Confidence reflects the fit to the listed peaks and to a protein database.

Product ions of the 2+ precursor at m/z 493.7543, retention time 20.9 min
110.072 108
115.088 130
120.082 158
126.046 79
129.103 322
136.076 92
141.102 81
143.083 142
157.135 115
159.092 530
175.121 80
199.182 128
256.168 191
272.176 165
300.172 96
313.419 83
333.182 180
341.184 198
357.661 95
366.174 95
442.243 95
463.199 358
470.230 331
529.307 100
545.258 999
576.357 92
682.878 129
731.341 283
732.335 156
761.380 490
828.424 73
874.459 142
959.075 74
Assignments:
a2 115.088
b2 143.083
Imm-W 159.092
b3 256.168
internal-LW-CO 272.176
internal-LW 300.172
y3 333.182
internal-PDK 341.184
y6-NH3^2+ 357.661
y6^2+ 366.174
b4 442.243
internal-PDKE 470.230
y5 545.258
y6 731.341
Peptide call: AALWPDKEG 98%
PTMs: none
Molecular formula: C45H67N11O14
Intensity explained: 55%
Backbone bonds with an ion: 4 of 8
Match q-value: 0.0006
Protein match: Glycosyl transferase (C3Y92_03645, A0A4P6HIX8)
Position in protein: 874-882

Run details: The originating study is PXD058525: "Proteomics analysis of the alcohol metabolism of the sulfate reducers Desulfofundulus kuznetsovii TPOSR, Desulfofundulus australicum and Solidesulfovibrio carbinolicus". Experimental condition: material: cells; genotype: wild type; treatment: electron donor: ethanol; dose: 20 mM; medium: sulfate basal medium with cobalt and vitamin B12; time: mid-exponential phase. Protease: trypsin. Instrument = Orbitrap Exploris 480; fragmentation = HCD.